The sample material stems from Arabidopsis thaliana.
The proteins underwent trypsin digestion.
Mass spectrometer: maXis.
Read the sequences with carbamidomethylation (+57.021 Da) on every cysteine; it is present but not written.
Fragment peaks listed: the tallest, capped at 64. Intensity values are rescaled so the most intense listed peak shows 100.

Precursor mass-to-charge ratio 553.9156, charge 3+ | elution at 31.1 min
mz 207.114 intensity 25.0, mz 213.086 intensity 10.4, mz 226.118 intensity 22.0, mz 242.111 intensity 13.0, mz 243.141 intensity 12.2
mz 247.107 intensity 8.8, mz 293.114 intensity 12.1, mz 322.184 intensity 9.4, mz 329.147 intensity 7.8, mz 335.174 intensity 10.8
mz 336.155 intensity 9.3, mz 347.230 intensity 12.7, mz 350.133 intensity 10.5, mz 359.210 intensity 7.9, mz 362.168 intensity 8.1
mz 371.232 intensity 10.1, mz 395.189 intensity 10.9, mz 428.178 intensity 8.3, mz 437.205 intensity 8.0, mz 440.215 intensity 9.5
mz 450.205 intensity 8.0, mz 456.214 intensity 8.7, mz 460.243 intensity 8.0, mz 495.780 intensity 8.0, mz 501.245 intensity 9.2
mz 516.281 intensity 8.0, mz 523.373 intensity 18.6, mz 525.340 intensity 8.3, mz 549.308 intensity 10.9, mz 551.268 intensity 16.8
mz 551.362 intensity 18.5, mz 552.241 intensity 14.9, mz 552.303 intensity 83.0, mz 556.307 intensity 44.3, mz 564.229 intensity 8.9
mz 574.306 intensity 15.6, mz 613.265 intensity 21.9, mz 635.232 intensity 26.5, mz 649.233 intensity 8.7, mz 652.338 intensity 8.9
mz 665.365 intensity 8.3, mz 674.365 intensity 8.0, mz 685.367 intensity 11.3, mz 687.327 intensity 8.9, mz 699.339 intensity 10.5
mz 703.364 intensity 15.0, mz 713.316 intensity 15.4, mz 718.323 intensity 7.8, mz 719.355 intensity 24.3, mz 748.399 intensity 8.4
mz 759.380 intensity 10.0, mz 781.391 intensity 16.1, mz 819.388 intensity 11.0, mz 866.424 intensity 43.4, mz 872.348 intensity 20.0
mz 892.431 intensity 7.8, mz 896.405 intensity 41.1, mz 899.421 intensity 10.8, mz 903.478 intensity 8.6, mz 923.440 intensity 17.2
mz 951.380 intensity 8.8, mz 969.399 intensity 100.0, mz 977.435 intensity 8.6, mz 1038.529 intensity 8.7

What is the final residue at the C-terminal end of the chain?
Lysine, i.e. K.

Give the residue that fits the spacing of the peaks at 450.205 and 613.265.
Observed difference: 163.060. Matching residue: tyrosine (Y). Residue mass: 163.063.

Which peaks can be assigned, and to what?
207.114 [a2]; 242.111 [internal-PGS]; 329.147 [internal-DVN]; 335.174 [y3]; 350.133 [b3]; 362.168 [internal-FDV]; 450.205 [y4]; 613.265 [y5]; 635.232 [internal-PGSDYD]; 713.316 [y13++]; 872.348 [y8]; 951.380 [y9-H2O]; 969.399 [y9]

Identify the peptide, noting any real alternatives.
1) SFDVNKPGSDYDGMK (confidence 99%)

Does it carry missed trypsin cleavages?
None present.

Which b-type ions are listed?
b3.

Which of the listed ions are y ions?
y3, y4, y5, y8, y9 and y13.